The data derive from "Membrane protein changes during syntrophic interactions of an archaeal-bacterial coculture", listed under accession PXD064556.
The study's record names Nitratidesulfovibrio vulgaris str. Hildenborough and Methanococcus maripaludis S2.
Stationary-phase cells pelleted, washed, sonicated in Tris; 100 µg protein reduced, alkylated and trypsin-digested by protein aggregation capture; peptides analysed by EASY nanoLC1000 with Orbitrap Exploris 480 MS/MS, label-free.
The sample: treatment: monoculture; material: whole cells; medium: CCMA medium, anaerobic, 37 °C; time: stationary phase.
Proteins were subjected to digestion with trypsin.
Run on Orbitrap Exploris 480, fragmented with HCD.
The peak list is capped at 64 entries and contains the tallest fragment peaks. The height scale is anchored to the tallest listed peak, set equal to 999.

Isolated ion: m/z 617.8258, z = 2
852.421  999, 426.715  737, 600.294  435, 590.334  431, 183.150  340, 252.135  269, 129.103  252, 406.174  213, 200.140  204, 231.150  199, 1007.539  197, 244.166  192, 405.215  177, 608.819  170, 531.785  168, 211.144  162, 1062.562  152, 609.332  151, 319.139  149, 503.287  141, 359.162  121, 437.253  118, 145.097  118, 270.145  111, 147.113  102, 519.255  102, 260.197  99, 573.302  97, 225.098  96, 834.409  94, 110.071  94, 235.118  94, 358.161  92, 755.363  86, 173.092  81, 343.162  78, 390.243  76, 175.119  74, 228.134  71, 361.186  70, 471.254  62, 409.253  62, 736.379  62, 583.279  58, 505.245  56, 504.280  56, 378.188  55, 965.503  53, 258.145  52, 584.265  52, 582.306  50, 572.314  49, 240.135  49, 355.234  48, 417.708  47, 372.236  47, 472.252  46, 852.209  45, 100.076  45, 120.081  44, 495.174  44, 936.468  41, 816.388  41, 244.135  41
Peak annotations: [(147.113, "y1"), (244.166, "y2"), (503.287, "y5"), (755.363, "y7"), (378.188, "y7 2+"), (852.421, "y8"), (426.715, "y8 2+"), (965.503, "y9"), (1062.562, "y10"), (531.785, "y10 2+"), (582.306, "y11 2+"), (173.092, "b2"), (270.145, "b3"), (129.103, "y1-H2O"), (600.294, "y6-H2O"), (834.409, "y8-H2O"), (417.708, "y8-H2O 2+"), (573.302, "y11-H2O 2+"), (252.135, "b3-H2O"), (145.097, "a2"), (608.819, "prec-H2O 2+"), (183.150, "internal PI-CO"), (211.144, "internal PI"), (235.118, "internal PH"), (110.071, "imm H")]
Top candidate: ATPIPHDGTTPK
Conf.: almost certain, 99%
Mods: none
Chemical formula: C54H87N15O18
Precursor mass error: +1.4 ppm
Intensity explained: 58%
Bond coverage: 8 of 11
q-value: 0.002
Protein: Small ribosomal subunit protein uS11 (rps11, Q6LXM9)
Protein positions: 109-120
Protein's organism: Methanococcus maripaludis
Termini: one end was not made by the enzyme
Order not fixed by the main ion series: H6-D7, G8-T10